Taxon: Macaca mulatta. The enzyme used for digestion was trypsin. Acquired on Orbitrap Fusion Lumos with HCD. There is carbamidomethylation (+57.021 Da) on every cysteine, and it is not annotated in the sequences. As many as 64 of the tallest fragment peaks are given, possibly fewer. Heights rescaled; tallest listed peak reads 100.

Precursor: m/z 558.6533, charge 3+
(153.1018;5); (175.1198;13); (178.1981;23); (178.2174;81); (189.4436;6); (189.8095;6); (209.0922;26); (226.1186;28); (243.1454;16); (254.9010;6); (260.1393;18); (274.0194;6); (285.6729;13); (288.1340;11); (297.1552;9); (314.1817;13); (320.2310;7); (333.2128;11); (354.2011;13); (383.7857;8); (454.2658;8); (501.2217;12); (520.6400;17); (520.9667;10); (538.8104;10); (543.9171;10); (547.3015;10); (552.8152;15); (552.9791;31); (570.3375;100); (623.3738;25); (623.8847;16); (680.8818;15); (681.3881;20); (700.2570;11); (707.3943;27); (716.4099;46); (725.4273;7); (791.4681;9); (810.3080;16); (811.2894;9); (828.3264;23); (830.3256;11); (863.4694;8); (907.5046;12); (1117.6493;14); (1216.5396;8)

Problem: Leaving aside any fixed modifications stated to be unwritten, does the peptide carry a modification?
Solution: No.

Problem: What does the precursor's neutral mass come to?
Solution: 1672.938 Da, from (m/z − 1.00728) × 3.

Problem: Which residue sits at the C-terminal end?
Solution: It is arginine (R).

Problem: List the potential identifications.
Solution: NKADKPLSIHPQGIR (99%)

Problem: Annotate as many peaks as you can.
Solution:
175.1198,y1
226.1186,b2-NH3
243.1454,b2
285.6729,y5++
297.1552,b3-NH3
314.1817,b3
354.2011,y6++
454.2658,y8++
520.6400,y14+++
552.8152,b10++
552.9791,precursor-NH3+++
570.3375,y5
623.3738,y11++
680.8818,y12++
681.3881,y12++ M+1
707.3943,y6
716.4099,y13++
907.5046,y8
1117.6493,y10